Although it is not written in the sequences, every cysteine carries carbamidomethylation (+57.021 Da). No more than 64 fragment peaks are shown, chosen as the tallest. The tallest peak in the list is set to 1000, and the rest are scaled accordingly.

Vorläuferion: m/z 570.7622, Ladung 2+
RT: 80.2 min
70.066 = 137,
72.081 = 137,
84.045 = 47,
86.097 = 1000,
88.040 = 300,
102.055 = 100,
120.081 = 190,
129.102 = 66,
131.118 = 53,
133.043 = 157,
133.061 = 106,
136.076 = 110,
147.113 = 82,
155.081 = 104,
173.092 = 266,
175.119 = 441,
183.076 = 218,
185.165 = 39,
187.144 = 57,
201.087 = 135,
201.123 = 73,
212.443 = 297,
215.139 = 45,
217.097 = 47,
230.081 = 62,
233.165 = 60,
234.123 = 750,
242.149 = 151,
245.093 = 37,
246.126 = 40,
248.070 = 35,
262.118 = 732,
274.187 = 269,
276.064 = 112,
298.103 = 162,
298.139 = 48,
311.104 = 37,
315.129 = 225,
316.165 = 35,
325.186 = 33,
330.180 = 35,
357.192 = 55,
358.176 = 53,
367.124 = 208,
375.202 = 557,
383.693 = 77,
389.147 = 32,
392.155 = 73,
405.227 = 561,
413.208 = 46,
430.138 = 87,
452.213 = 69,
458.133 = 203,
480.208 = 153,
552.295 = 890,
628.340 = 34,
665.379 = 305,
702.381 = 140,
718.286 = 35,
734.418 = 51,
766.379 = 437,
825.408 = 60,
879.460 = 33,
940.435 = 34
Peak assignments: {"y1 +R": 175.119, "y2 +V": 274.187, "y3 +M": 405.227, "y4 +F": 552.295, "y5 +L": 665.379, "y6 +C": 825.408, "y6^2": 413.208, "y7 +D": 940.435, "b2 +EA": 201.087, "b2-18": 183.076, "b3-18": 298.103, "b4-18": 458.133, "b6-18": 718.286, "a1": 102.055, "a2": 173.092, "int(DC-28)": 248.070, "int(DC)": 276.064, "int(DCL)": 389.147, "immonium V": 72.081, "immonium E-18": 84.045, "immonium L/I": 86.097, "immonium D": 88.040, "immonium F": 120.081, "immonium C(cam)": 133.043}
Matches: {"EADCLFMVR": "confident"}
Calculated monoisotopic mass: 1139.5104 Da | Bond coverage: 7 of 8 | Organism: Cryptococcus neoformans | Measured neutral mass: 1139.510 Da | Order not shown by the fragments: E1-A2

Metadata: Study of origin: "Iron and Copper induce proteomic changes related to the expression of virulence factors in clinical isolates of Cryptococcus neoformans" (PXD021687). The sample under study is from Cryptococcus neoformans VNI. Recorded for this sample: strain: clinical isolate 2807 (VNI); material: cytoplasmic protein extract of yeast cells; medium: minimal medium. The proteins were cleaved with trypsin. Spectrometer: Q Exactive HF.